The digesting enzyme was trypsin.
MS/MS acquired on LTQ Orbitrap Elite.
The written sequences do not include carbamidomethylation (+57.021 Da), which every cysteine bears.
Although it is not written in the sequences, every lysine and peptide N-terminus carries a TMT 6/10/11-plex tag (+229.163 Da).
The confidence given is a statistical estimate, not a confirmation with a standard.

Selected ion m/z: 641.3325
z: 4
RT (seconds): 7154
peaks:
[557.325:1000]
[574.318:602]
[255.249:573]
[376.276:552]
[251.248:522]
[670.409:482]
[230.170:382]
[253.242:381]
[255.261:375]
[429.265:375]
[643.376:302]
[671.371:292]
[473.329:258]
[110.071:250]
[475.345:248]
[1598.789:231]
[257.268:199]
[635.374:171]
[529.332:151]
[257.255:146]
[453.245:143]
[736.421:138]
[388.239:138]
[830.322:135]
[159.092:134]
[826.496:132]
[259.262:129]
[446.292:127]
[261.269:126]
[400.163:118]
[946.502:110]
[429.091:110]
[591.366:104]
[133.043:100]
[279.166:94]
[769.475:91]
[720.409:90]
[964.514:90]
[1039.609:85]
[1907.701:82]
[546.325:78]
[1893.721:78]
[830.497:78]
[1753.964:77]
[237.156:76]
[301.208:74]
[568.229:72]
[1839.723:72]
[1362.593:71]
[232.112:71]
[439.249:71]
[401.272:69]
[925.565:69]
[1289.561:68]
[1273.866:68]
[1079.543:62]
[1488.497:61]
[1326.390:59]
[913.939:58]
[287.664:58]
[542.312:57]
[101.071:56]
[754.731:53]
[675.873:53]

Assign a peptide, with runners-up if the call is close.
1. AGAQIVGVNCHFDPMTCVK 99%

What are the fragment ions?
101.071 = imm. Q, 110.071 = imm. H, 133.043 = imm. C(cam), 230.170 = whole tag, 301.208 = b1, 376.276 = y1, 400.163 = internal HFD, 401.272 = a3, 429.265 = b3, 475.345 = y2, 529.332 = a4, 557.325 = b4, 635.374 = y3, 670.409 = b5, 736.421 = y4, 769.475 = b6, 826.496 = b7, 913.939 = b15^2, 925.565 = b8, 946.502 = y6-H2O, 964.514 = y6, 1039.609 = b9, 1079.543 = y7, 1598.789 = b13
Likely also present: ASWPPHWLENTK (3+), giving 388.239 = b2, 574.318 = b3, 591.366 = y3, 671.371 = b4, 720.409 = y4